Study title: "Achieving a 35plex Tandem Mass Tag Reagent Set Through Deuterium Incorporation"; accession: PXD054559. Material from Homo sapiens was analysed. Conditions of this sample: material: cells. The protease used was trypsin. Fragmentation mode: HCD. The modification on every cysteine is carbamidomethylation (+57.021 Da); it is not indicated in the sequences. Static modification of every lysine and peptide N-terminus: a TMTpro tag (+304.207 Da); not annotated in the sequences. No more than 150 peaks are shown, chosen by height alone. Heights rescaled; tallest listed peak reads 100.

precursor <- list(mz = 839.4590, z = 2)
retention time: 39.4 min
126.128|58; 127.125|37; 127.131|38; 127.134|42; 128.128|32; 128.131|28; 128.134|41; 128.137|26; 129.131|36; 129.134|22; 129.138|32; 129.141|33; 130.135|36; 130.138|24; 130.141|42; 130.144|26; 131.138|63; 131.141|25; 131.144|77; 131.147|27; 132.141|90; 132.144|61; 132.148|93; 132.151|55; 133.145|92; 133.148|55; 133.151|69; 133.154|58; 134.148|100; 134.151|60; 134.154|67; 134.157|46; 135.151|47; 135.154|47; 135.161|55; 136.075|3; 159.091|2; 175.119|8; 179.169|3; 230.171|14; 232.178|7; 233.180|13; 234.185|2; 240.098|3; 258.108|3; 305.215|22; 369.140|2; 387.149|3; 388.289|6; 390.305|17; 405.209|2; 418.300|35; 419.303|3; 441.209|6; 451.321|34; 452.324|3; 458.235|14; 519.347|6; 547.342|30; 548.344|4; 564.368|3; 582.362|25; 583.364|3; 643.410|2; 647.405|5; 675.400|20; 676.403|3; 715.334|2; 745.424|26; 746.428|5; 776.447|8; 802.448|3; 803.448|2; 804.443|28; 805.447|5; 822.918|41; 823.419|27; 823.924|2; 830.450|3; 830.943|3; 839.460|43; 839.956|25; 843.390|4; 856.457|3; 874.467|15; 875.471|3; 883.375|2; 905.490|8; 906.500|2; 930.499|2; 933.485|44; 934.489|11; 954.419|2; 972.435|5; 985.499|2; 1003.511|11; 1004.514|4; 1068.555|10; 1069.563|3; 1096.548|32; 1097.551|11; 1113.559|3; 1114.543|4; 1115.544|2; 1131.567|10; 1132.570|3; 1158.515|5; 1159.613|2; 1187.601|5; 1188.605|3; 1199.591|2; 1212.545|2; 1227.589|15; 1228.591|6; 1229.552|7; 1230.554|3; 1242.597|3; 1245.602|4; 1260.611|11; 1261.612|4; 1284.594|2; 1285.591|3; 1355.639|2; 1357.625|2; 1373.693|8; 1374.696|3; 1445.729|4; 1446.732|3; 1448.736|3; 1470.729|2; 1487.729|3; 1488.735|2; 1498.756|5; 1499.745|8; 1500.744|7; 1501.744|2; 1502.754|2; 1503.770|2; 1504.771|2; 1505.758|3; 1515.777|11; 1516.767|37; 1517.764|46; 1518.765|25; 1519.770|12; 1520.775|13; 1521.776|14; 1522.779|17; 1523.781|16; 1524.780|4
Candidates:
1. LEQEEYMK, near certain
PTMs: only the fixed ones | Molecular formula: C62[13C]14H122N12[15N]4O23S | Error: +5.6 ppm | Intensity explained: 83% | Bond coverage: 7 of 7
Identified fragments: 451.321 (y1 +K); 582.362 (y2 +M); 745.424 (y3 +Y); 874.467 (y4 +E); 1003.511 (y5 +E); 1131.567 (y6 +Q); 1260.611 (y7 +E); 418.300 (b1 +L); 547.342 (b2 +E); 675.400 (b3 +Q); 804.443 (b4 +E); 933.485 (b5 +E); 1096.548 (b6 +Y); 1227.589 (b7 +M); 856.457 (y4-H2O); 985.499 (y5-H2O); 1113.559 (y6-H2O); 1114.543 (y6-NH3); 1242.597 (y7-H2O); 390.305 (a1); 519.347 (a2); 647.405 (a3); 776.447 (a4); 905.490 (a5); 1068.555 (a6); 1199.591 (a7); 830.450 (precursor-H2O(2+)); 839.460 (precursor(2+)); 240.098 (int. EQ-H2O); 258.108 (int. EQ); 369.140 (int. EQE-H2O); 387.149 (int. EQE); 136.075 (immonium Y); 305.215 (cleaved tag); 126.128 (tag reporter); 127.125 (tag reporter); 127.131 (tag reporter); 127.134 (tag reporter); 128.128 (tag reporter); 128.131 (tag reporter); 128.134 (tag reporter); 128.137 (tag reporter); 129.131 (tag reporter); 129.134 (tag reporter); 129.138 (tag reporter); 129.141 (tag reporter); 130.135 (tag reporter); 130.138 (tag reporter); 130.141 (tag reporter); 130.144 (tag reporter); 131.138 (tag reporter); 131.141 (tag reporter); 131.144 (tag reporter); 131.147 (tag reporter); 132.141 (tag reporter); 132.144 (tag reporter); 132.148 (tag reporter); 132.151 (tag reporter); 133.145 (tag reporter); 133.148 (tag reporter); 133.151 (tag reporter); 133.154 (tag reporter); 134.148 (tag reporter); 134.151 (tag reporter); 134.154 (tag reporter); 134.157 (tag reporter); 135.151 (tag reporter); 135.154 (tag reporter); 135.161 (tag reporter); 419.303 (b1+i); 452.324 (y1+i); 548.344 (b2+i); 583.364 (y2+i); 676.403 (b3+i); 746.428 (y3+i); 805.447 (b4+i); 839.956 (precursor(2+)+i); 875.471 (y4+i); 906.500 (a5+i); 934.489 (b5+i); 1004.514 (y5+i); 1069.563 (a6+i); 1097.551 (b6+i); 1115.544 (y6-NH3+i); 1132.570 (y6+i); 1228.591 (b7+i); 1261.612 (y7+i)